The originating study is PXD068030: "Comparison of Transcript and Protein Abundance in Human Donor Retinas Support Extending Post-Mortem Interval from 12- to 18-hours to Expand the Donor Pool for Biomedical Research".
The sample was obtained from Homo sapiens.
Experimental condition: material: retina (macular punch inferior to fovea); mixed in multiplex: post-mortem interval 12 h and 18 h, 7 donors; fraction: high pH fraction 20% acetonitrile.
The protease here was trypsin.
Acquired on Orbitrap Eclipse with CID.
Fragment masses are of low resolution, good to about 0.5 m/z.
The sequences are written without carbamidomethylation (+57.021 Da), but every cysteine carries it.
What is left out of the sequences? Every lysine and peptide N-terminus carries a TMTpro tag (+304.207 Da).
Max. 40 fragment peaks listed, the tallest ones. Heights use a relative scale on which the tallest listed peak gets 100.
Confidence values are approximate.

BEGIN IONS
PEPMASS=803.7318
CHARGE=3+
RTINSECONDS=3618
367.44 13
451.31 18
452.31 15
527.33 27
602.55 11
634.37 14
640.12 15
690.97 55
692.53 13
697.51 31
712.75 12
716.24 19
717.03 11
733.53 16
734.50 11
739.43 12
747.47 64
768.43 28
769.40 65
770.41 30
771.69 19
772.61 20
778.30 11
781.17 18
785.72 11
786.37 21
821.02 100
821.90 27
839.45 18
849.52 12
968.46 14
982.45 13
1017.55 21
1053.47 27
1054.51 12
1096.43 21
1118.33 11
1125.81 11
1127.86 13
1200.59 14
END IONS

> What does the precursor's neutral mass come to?
2408.174 Da. Working: subtract the proton mass 1.00728 from the m/z, then multiply by 3.

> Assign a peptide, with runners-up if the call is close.
FSAEQDAFLQEAQEQHAR
Assignment confidence: 0.99
Could also be: -

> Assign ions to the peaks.
  768.43 y6
  839.45 y7
  968.46 y8
  1096.43 y9
  739.43 b4
  982.45 b6
  1053.47 b7
  1200.59 b8
  786.37 b11++
  1118.33 b17++
  849.52 b5-H2O
  1054.51 b7 M+1